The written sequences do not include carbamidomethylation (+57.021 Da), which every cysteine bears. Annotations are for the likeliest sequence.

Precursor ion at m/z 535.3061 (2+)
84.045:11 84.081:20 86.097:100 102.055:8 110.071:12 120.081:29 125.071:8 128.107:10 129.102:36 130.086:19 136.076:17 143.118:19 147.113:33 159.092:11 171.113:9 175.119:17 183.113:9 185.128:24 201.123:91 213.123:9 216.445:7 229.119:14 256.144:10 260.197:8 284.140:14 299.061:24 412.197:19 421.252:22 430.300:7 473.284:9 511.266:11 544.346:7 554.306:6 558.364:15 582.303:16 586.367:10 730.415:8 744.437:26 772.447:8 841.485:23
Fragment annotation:
ion	m/z
y_1 +K	147.113
y_2 +I	260.197
y_4 +VA	430.300
y_5 +Q	558.364
y_6 +W	744.437
y_7 +P	841.485
y_7^2+	421.252
b_2 +DL	229.119
y_1-H2O	129.102
y_1-NH3	130.086
a_2	201.123
int(VA-CO)	143.118
int(VA)	171.113
int(AI)	185.128
int(PW-CO)	256.144
int(PW)	284.140
int(PWQ)	412.197
int(PWQV)	511.266
int(PWQVA)	582.303
immonium Q-NH3	84.045
immonium K-NH3	84.081
immonium L/I	86.097
immonium W	159.092
First choice: DLPWQVAIK - 0.99
Mods: none
Elemental formula: C51H80N12O13
Monoisotopic mass: 1068.5968 Da
Mass error: +0.8 ppm
Intensity explained: 74%
From protein: Complement factor I (CFI, P05156)
Residues: 350-358
Taxon: Homo sapiens
Precursor neutral mass: 1068.598 Da
Peptide ends: one end was not made by the enzyme
Residues the ladder does not order: D1-L2, V6-A7

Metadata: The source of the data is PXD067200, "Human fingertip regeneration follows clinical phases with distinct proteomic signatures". Biological source: Homo sapiens. The sample: material: wound fluid; clinical group: fingertip amputation wound; treatment: silicone finger cap. Enzyme: trypsin. Mass spectrometer used: Q Exactive HF.